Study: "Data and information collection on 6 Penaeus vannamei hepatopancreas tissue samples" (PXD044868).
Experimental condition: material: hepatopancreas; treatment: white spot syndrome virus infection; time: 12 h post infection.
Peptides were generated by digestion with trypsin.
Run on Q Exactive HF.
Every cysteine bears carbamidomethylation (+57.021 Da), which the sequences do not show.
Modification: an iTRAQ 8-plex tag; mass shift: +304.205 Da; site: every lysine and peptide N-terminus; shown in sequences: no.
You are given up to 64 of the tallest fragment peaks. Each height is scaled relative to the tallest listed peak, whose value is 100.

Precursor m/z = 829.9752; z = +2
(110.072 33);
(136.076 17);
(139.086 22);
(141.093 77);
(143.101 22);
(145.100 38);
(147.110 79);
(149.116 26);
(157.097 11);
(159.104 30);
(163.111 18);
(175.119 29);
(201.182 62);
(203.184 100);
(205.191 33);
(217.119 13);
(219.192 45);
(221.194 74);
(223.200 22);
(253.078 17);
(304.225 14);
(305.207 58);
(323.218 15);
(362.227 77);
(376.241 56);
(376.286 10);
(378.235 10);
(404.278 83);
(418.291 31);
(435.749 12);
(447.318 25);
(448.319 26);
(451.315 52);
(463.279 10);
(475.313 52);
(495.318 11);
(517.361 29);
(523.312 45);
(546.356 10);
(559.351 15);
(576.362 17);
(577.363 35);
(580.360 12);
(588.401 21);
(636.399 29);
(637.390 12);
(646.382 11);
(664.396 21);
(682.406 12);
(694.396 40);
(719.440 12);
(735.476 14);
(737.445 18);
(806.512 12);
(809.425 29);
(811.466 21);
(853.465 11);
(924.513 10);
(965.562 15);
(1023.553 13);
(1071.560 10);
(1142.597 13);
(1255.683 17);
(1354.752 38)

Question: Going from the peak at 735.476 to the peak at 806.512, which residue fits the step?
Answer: Gap 71.036: alanine (A), residue mass 71.037.

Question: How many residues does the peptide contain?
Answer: A total of 10 residues.

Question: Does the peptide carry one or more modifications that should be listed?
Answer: No reportable modification.

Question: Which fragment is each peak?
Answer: a1 = 376.286, b1 = 404.278, y1 = 451.315, b2 = 517.361, y2 = 580.360, b3 = 588.401, b4 = 735.476, b5 = 806.512, y5 = 853.465, y7 = 1071.560, y8 = 1142.597, y9 = 1255.683

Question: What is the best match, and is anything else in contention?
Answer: VIAFAGSEEK
Confidence: 0.99

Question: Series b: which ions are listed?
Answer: b1, b2, b3, b4 and b5.